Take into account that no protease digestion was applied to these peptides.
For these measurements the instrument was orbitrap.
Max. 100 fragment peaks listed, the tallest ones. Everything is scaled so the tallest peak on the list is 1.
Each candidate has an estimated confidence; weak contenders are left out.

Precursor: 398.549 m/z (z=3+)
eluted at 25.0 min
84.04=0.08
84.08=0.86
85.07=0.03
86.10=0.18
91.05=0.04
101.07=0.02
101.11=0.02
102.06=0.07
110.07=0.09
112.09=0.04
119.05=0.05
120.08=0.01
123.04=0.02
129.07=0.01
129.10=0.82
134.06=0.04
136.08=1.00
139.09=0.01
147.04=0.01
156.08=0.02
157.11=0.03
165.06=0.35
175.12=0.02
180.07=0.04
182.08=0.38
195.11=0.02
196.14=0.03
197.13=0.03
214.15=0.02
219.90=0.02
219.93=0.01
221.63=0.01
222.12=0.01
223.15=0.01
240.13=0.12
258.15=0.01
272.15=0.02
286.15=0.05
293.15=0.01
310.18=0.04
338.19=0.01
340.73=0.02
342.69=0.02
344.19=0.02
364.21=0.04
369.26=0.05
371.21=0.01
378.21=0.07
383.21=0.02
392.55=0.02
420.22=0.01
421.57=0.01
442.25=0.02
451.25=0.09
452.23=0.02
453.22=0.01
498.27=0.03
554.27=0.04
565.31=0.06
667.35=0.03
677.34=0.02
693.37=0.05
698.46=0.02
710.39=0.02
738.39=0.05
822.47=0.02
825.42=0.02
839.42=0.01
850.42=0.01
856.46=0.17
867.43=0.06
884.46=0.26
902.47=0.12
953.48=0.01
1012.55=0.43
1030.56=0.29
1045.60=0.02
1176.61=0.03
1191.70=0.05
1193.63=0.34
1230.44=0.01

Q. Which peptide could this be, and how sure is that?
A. RERELAEKY - high, 99%

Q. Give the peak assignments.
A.
84.04 immonium E-H2O
84.08 immonium K-NH3
86.10 immonium L/I
101.11 immonium K
102.06 immonium E
112.09 immonium R-NH3
136.08 immonium Y
182.08 y1
221.63 b3^2+
286.15 b2
293.15 y2-NH3
310.18 y2
342.69 b5^2+
378.21 b6^2+
392.55 precursor-H2O^3+
442.25 b3
498.27 b8-NH3^2+
554.27 b4-NH3
667.35 b5-NH3
738.39 b6-NH3
856.46 a7
884.46 b7
1012.55 b8
1193.63 precursor

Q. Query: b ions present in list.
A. b2, b3, b5, b6, b7 and b8.

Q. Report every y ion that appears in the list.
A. y1 and y2.

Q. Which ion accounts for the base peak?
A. What appears at m/z 136.08 is immonium Y, namely the immonium ion of tyrosine.

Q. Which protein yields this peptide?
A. Protein Red (IK, Q13123), residues 91 to 99.